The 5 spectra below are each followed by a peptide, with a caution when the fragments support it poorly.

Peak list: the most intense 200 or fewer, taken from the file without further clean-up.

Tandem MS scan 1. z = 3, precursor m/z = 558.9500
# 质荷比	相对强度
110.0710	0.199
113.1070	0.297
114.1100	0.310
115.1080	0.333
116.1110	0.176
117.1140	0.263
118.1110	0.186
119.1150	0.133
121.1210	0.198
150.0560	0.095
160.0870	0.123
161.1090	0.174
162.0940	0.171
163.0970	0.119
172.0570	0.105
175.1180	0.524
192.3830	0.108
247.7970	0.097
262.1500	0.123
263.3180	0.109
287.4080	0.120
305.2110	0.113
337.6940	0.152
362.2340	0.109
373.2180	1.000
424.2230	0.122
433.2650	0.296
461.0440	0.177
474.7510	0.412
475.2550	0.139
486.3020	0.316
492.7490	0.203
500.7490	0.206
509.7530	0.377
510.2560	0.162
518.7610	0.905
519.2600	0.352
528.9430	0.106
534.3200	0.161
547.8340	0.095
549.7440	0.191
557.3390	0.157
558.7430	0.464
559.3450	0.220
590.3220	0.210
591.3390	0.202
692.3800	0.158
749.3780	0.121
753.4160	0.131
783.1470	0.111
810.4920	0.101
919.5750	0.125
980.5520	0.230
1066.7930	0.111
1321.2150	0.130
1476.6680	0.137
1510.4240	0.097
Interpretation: (+304.21)-GATGTGTS(+79.97)TAIPTR 55%; (+304.21)-GATGTGT(+79.97)STAIPTR 20%; (+304.21)-GATGTGTST(+79.97)AIPTR 20%
Too few site-determining ions to place the modification firmly.
Fragment matches (top candidate):
ion	m/z
reporter	113.1070
reporter	114.1100
reporter	115.1080
reporter	116.1110
reporter	117.1140
reporter	118.1110
reporter	119.1150
reporter	121.1210
y1	175.1180
whole tag	305.2110
b1	362.2340
y3	373.2180
b2	433.2650
y4	486.3020
b3	534.3200
y5	557.3390
b4	591.3390
b5	692.3800

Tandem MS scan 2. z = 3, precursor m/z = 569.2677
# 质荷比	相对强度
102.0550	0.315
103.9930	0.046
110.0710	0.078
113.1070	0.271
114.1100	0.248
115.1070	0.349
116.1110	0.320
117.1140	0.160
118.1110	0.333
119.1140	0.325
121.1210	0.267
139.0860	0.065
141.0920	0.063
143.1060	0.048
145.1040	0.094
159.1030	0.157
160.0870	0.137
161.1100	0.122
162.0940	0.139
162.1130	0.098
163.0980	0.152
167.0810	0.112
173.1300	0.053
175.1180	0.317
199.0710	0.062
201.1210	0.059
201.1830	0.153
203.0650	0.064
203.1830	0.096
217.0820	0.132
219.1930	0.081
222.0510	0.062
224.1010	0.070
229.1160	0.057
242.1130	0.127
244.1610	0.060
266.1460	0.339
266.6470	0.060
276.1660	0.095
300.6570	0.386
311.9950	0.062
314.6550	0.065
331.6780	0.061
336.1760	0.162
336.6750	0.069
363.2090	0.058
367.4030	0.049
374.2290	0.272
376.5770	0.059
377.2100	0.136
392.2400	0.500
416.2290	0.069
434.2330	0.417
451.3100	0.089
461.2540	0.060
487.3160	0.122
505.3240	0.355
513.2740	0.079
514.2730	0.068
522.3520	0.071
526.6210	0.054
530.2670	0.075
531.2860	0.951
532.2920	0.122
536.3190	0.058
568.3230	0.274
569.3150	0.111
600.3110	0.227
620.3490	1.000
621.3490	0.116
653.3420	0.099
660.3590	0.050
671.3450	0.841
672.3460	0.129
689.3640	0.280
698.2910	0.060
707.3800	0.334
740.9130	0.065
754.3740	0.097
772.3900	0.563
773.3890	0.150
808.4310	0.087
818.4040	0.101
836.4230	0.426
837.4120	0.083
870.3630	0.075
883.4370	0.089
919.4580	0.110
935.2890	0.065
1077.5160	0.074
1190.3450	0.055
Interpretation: (+304.21)-SIDSETAS(+79.97)PGTTR 99%
Mods: an iTRAQ 8-plex tag on the N-terminus and phosphorylation on S8; Formula: C59[13C]7H113N19[15N]O30P; Share of listed intensity explained: 74%
Fragment matches:
ion	m/z
imm E	102.0550
reporter	113.1070
reporter	114.1100
reporter	115.1070
reporter	116.1110
reporter	117.1140
reporter	118.1110
reporter	119.1140
reporter	121.1210
y1	175.1180
internal SE-H2O	199.0710
internal ID-CO	201.1210
internal DS	203.0650
internal SE	217.0820
internal ID	229.1160
y5 2+	266.1460
y5 2+ iso1	266.6470
y2	276.1660
y6-H3PO4 2+	300.6570
y7-H3PO4 2+	336.1760
y7-H3PO4 2+ iso1	336.6750
y3	377.2100
b1	392.2400
y4	434.2330
b2-H2O	487.3160
b2	505.3240
y5-H2O	513.2740
y5	531.2860
y5 iso1	532.2920
y6-H3PO4	600.3110
b3	620.3490
b3 iso1	621.3490
y7-H3PO4	671.3450
y7-H3PO4 iso1	672.3460
b4-H2O	689.3640
y6	698.2910
b4	707.3800
y8-H3PO4	772.3900
y8-H3PO4 iso1	773.3890
a5	808.4310
b5-H2O	818.4040
b5	836.4230
y8	870.3630
b6-H2O	919.4580
b8-H3PO4	1077.5160

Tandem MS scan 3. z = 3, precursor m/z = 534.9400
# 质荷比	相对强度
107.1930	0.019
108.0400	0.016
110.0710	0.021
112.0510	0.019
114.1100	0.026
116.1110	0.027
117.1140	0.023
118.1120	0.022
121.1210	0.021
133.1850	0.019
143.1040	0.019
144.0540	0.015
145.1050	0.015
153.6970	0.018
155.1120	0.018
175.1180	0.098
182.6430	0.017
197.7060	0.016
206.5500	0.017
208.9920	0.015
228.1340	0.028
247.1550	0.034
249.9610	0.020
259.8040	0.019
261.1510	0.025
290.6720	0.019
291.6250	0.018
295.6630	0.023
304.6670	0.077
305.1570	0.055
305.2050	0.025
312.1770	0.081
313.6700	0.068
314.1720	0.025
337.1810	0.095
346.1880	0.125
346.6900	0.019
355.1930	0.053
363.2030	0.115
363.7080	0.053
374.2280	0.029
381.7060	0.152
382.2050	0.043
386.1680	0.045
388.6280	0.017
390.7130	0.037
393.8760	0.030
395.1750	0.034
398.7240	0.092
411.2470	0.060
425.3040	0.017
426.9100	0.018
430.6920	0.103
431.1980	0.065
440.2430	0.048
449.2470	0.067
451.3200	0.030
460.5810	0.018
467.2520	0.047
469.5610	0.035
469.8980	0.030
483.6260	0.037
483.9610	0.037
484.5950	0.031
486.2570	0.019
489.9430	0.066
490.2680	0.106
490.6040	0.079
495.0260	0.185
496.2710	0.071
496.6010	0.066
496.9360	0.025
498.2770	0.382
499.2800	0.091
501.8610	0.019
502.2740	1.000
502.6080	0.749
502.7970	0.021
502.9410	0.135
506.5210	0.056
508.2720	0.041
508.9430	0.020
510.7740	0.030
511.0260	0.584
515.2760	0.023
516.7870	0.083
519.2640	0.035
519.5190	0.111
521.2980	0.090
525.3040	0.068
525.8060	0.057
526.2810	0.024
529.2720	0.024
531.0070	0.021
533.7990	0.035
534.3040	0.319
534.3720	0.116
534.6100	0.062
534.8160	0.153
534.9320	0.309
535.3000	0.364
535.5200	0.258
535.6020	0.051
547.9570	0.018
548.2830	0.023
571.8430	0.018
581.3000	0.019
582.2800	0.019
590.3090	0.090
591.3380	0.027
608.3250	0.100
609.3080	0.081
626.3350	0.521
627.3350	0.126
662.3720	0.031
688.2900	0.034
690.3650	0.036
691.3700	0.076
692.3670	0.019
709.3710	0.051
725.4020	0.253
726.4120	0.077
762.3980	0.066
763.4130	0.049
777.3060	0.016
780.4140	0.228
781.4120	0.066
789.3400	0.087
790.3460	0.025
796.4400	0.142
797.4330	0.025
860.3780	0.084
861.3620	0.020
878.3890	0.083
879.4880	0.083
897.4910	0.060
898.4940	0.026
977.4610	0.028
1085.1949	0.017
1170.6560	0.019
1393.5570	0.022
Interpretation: (+304.21)-S(+79.97)FSTAVQSVHR 90%
Mods: an iTRAQ 8-plex tag on the N-terminus and phosphorylation on S1; Formula: C59[13C]7H108N20[15N]O23P; Share of listed intensity explained: 51%
Fragment matches:
ion	m/z
imm H	110.0710
reporter	114.1100
reporter	116.1110
reporter	117.1140
reporter	118.1120
reporter	121.1210
y1	175.1180
internal VQ	228.1340
y5-H2O 2+	304.6670
y5-NH3 2+	305.1570
y2	312.1770
y5 2+	313.6700
y5 2+ iso1	314.1720
y6 2+	363.2030
y6 2+ iso1	363.7080
y7 2+	398.7240
y3	411.2470
y8-H2O 2+	440.2430
y8 2+	449.2470
y4	498.2770
y4 iso1	499.2800
parent-H3PO4 3+	502.2740
parent-H3PO4 3+ iso1	502.6080
parent-H3PO4 3+ iso2	502.9410
b2-H3PO4	521.2980
parent 3+	534.9320
y5-NH3	609.3080
y5	626.3350
y5 iso1	627.3350
y6	725.4020
y6 iso1	726.4120
b5-H3PO4	780.4140
b5-H3PO4 iso1	781.4120
b4-H2O	789.3400
b4-H2O iso1	790.3460
y7	796.4400
b5-H2O	860.3780
b5	878.3890
b6-H3PO4	879.4880
y8	897.4910
y8 iso1	898.4940
b6	977.4610

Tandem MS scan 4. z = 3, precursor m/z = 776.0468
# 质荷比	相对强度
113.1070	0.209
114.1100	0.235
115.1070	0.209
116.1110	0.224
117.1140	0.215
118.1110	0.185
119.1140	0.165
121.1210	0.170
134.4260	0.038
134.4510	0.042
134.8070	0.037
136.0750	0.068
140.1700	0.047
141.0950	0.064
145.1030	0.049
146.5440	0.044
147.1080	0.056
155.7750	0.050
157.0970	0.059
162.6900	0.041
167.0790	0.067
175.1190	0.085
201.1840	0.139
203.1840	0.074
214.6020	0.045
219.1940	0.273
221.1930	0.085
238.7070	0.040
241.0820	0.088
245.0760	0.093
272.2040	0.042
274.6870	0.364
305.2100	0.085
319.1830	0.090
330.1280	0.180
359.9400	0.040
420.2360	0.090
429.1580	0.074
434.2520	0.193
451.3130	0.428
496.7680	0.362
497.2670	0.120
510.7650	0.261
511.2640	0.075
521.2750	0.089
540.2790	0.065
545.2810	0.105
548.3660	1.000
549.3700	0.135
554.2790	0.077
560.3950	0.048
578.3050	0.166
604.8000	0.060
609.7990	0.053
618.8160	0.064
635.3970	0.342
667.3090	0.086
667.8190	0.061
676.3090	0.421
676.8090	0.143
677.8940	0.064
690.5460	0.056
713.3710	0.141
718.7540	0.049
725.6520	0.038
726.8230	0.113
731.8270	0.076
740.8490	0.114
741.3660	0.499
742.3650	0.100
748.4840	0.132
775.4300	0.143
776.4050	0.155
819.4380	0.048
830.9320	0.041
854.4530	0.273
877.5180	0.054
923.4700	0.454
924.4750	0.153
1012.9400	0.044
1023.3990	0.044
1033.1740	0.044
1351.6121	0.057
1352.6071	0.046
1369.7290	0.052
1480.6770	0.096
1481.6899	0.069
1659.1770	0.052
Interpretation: (+304.21)-ESGYIS(+79.97)PSEDELSPK(+304.21) 98%
Mods: an iTRAQ 8-plex tag on the N-terminus, phosphorylation on S6 and an iTRAQ 8-plex tag on K15; Formula: C84[13C]14H157N22[15N]2O38P; Share of listed intensity explained: 57%
Fragment matches:
ion	m/z
reporter	113.1070
reporter	114.1100
reporter	115.1070
reporter	116.1110
reporter	117.1140
reporter	118.1110
reporter	119.1140
reporter	121.1210
imm Y	136.0750
internal ED	245.0760
y2 2+	274.6870
whole tag	305.2100
internal PSED	429.1580
b1	434.2520
y1	451.3130
y2	548.3660
y2 iso1	549.3700
b3	578.3050
y3	635.3970
a4	713.3710
b4	741.3660
b4 iso1	742.3650
y4	748.4840
b5	854.4530
y5	877.5180
b6-H3PO4	923.4700
b6-H3PO4 iso1	924.4750
b10-H3PO4	1351.6121
b10-H3PO4 iso1	1352.6071
b11-H3PO4	1480.6770
b11-H3PO4 iso1	1481.6899

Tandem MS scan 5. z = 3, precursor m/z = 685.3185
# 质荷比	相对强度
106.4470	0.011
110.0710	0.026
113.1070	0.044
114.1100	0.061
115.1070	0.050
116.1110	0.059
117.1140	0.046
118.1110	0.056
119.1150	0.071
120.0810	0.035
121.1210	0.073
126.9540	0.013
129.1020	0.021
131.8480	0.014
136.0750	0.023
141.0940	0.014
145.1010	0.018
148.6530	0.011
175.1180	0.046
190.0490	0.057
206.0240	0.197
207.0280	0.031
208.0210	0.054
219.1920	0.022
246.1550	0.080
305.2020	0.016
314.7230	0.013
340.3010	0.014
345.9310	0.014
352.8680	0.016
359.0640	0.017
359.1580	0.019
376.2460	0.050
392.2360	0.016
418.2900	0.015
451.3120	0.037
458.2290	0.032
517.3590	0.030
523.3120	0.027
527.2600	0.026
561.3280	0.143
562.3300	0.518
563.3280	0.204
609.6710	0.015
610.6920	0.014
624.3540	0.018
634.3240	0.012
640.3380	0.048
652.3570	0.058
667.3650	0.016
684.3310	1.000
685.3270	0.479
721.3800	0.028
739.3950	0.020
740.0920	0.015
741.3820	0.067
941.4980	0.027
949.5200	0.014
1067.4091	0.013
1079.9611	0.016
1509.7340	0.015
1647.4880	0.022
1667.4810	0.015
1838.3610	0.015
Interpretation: (+304.21)-AFESM(+15.99)ESLTLS(+79.97)PDAR 99%
Mods: an iTRAQ 8-plex tag on the N-terminus, oxidation on M5 and phosphorylation on S11; Formula: C77[13C]7H137N21[15N]O33PS; Share of listed intensity explained: 23%
Fragment matches:
ion	m/z
reporter	113.1070
reporter	114.1100
reporter	115.1070
reporter	116.1110
reporter	117.1140
reporter	118.1110
reporter	119.1150
reporter	121.1210
y1	175.1180
y2	246.1550
b1	376.2460
y4	458.2290
b2	523.3120
y5-H3PO4	527.2600
a3	624.3540
y6-H3PO4	640.3380
b3	652.3570
b4-H2O	721.3800
b4	739.3950
y7-H3PO4	741.3820
y9-H3PO4	941.4980

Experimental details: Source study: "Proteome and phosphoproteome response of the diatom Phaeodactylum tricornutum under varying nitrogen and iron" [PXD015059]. Species: Phaeodactylum tricornutum. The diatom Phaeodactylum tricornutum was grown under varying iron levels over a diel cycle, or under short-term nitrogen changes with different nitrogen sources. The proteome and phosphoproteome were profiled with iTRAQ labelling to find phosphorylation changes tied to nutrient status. Digestion: trypsin. The data come from LTQ Orbitrap Velos.